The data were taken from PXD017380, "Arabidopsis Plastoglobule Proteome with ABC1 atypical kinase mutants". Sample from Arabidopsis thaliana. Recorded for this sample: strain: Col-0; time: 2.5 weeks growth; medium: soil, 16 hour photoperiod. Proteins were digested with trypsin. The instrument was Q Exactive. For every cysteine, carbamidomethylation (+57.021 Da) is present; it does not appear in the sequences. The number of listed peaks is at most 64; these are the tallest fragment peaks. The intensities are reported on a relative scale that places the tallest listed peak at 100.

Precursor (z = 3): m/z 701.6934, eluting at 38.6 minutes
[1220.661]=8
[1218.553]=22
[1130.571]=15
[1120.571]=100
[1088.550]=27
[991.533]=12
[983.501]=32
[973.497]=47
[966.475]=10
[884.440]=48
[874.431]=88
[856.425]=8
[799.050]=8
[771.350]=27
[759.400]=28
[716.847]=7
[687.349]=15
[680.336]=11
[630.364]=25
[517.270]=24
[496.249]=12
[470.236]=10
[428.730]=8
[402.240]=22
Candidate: AKENAPCIVFVDEIDAVGR [0.99]
Formula: C91H147N25O30S; Monoisotopic mass: 2102.0466 Da; Share of listed intensity explained: 79%; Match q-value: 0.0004
Ion assignments: y4 at 402.24; y5 +D at 517.27; y6 +I at 630.36; y7 +E at 759.40; y8 +D at 874.43; y9 +V at 973.50; y10 +F at 1120.57; b7 at 771.35; b8 +I at 884.44; b9 +V at 983.50; b10 +F at 1130.57; y8-H2O at 856.43; b5-H2O at 496.25; b9-NH3 at 966.48